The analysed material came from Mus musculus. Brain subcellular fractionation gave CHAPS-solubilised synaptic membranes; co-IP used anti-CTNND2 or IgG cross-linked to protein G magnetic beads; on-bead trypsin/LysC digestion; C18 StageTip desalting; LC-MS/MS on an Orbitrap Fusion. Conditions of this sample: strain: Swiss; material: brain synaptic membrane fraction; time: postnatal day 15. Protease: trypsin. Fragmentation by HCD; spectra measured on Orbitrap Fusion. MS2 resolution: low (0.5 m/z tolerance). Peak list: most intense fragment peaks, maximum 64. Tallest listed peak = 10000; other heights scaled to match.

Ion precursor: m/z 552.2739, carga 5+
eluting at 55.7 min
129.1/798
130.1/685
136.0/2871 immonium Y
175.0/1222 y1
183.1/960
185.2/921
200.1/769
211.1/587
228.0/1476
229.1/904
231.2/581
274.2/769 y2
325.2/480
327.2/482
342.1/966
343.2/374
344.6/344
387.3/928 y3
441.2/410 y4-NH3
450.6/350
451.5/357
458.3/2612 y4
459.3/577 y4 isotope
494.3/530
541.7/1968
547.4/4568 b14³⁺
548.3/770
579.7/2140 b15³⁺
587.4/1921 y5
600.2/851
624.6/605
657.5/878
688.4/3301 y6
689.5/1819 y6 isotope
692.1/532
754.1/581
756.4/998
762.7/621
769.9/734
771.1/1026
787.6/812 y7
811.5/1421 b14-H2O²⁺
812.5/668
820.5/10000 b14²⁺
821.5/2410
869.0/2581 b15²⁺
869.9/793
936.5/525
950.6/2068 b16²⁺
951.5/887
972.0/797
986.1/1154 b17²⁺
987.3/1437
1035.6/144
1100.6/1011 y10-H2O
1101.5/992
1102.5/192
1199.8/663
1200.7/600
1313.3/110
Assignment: KGYFEDRRPSANCDPYAVTEAIVR
How sure: probable
PTMs: none | Mass error: -0.3 ppm | Bonds covered: 10 of 23 | Measured neutral mass: 2756.333 Da | Order not shown by the fragments: K1-D14